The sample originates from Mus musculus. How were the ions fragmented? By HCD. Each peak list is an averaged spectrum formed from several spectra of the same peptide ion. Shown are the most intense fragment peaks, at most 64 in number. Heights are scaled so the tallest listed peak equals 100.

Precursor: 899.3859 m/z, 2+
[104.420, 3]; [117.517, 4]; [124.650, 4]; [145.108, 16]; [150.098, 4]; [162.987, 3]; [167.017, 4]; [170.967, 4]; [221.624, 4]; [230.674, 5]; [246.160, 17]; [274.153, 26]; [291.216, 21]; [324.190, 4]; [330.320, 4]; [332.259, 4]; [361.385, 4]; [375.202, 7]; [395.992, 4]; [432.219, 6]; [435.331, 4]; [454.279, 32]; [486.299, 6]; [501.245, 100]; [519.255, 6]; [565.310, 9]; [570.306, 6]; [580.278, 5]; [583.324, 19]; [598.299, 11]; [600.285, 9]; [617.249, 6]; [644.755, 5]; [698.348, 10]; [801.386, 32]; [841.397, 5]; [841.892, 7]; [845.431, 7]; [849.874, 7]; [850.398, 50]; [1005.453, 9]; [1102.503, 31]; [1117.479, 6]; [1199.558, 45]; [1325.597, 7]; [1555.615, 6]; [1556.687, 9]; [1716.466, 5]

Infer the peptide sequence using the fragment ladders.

With m/z 899.3859 and charge 2+, the precursor has a neutral mass of 1796.757 Da.

y ions in order from the C-terminus, measured from water plus a proton (19.018):
y1 291.216: +272.198 = K(+144.10)
y2 454.279: +163.063 = Y
y3 583.324: +129.045 = E
y4 698.348: +115.024 = D
y? 1005.453: +307.105 = an unresolved gap
y? 1102.503: +97.050 = P
y? 1199.558: +97.055 = P
Subtract the last y ion from the whole peptide (MH+): 598.21 = an unresolved gap

b series read N-terminus first; origin at a proton (1.007):
b1 274.153: +273.146 = E with the terminal +144.10
b2 375.202: +101.049 = T
b3 432.219: +57.017 = G

Joining the ladders at b 432.219 and y 1199.558: 166.99 = S(+79.97)

These singly charged ions give only part of the sequence: [+144.1021]-ETGS[+79.9663]PP(307.105 Da)DEYK[+144.1021].

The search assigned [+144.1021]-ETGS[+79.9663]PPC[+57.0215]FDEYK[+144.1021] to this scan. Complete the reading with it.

C[+57.0215]F accounts for the 307.105 gap (calc. 307.099).
The whole peptide comes to 1796.757 Da, against 1796.757 measured.

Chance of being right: 0.99
What each peak is: intact tag = 145.108, a(1) = 246.160, b(1) = 274.153, y(1) = 291.216, b(2) = 375.202, b(3) = 432.219, y(2) = 454.279, b(4)-H3PO4 = 501.245, y(3)-H2O = 565.310, y(3) = 583.324, b(5)-H3PO4 = 598.299, y(8)++ = 600.285, int(PPC[+57.0215]FD) = 617.249, y(4) = 698.348, p-H3PO4++ = 850.398, y(6) = 1005.453, y(7) = 1102.503, b(9)-H3PO4 = 1117.479, y(8) = 1199.558, y(10)-H3PO4 = 1325.597